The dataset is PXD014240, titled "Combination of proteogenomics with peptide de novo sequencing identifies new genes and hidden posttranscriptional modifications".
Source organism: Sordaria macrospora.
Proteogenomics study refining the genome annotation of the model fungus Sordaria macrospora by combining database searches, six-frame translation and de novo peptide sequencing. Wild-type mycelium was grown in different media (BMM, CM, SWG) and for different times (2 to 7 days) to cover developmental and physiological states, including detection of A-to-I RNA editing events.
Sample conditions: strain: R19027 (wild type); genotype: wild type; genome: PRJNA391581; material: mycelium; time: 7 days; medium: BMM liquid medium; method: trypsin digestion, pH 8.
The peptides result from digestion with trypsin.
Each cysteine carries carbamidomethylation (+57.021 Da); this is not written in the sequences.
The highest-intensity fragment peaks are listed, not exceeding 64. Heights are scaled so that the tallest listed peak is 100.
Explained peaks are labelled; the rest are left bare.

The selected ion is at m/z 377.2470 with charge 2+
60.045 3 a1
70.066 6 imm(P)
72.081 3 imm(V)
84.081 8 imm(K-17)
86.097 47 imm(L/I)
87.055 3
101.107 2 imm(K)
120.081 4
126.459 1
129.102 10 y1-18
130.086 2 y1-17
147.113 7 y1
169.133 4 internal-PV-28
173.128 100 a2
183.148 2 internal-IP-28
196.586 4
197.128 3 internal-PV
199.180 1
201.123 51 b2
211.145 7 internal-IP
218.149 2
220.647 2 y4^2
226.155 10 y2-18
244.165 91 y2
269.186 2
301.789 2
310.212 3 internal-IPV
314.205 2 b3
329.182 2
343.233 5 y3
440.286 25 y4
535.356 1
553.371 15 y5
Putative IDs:
1) SLIPVPK, 0.45
2) SLPIVPK, 0.30
Two adjacent residues could be the other way round.
Measured neutral mass: 752.479 Da